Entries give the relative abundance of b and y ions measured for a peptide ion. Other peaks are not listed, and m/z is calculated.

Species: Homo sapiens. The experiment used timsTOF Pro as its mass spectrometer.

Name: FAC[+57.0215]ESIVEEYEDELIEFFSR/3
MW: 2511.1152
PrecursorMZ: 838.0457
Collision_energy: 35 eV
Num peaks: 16
219.113 71 b(2)
262.151 25 y(2)
409.219 34 y(3)
508.186 18 b(4)
556.288 56 y(4)
578.288 17 y(9)^2
595.218 30 b(5)
685.330 54 y(5)
708.302 34 b(6)
788.862 100 y(12)^2
798.414 42 y(6)
911.499 34 y(7)
936.413 35 b(8)
1040.541 25 y(8)
1065.456 55 b(9)
1155.568 12 y(9)

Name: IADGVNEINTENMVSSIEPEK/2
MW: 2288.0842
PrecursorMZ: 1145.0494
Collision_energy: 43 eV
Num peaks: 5
373.208 77 y(3)
789.399 100 y(7)
812.415 41 b(8)
926.458 34 b(9)
1133.551 49 y(10)

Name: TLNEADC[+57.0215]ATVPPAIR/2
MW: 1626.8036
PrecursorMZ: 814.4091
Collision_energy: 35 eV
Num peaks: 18
288.203 23 y(2)
329.182 16 b(3)
456.293 17 y(4)
458.225 13 b(4)
529.262 23 b(5)
553.346 100 y(5)
644.289 18 b(6)
652.414 24 y(6)
753.462 19 y(7)
804.319 17 b(7)
824.499 18 y(8)
875.356 18 b(8)
976.404 12 b(9)
984.530 11 y(9)
1075.472 13 b(10)
1099.556 29 y(10)
1170.594 12 y(11)
1299.636 13 y(12)

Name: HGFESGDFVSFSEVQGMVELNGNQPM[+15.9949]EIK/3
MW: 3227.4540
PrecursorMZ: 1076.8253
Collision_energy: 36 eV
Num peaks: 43
260.197 33 y(2)
342.156 67 b(3)
389.239 41 y(3)
466.729 67 y(8)^2
471.199 31 b(4)
523.750 61 y(9)^2
532.228 93 b(10)^2
580.292 85 y(10)^2
633.328 44 y(5)
644.814 72 y(11)^2
649.278 52 b(12)^2
713.799 67 b(13)^2
730.279 62 b(7)
759.868 68 y(13)^2
761.386 71 y(6)
763.333 91 b(14)^2
788.379 53 y(14)^2
827.363 45 b(15)^2
852.408 52 y(15)^2
855.873 60 b(16)^2
875.429 38 y(7)
877.348 14 b(8)
901.942 75 y(16)^2
921.394 36 b(17)^2
932.451 100 y(8)
970.928 27 b(18)^2
976.416 20 b(9)
1009.980 26 y(18)^2
1035.449 48 b(19)^2
1046.494 25 y(9)
1063.448 42 b(10)
1083.514 52 y(19)^2
1091.991 83 b(20)^2
1149.013 80 b(21)^2
1159.578 28 y(10)
1177.523 42 b(22)^2
1210.516 41 b(11)
1234.545 34 b(23)^2
1288.620 51 y(11)
1298.574 27 b(24)^2
1387.689 68 y(12)
1541.682 6 b(28)^2
1653.718 26 b(15)

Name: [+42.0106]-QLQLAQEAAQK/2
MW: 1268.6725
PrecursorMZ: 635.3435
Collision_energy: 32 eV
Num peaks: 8
346.208 10 y(3)
417.246 46 y(4)
546.288 84 y(5)
724.399 87 b(6)
853.441 71 b(7)
924.479 81 b(8)
995.516 100 b(9)
1123.574 39 b(10)

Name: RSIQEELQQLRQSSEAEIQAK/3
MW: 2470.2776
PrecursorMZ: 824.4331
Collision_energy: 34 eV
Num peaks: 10
346.208 85 y(3)
459.293 93 y(4)
588.335 86 y(5)
659.372 90 y(6)
808.424 57 y(14)^2
842.442 68 b(14)^2
1007.003 100 b(17)^2
1063.545 70 b(18)^2
1127.575 49 b(19)^2
1163.093 64 b(20)^2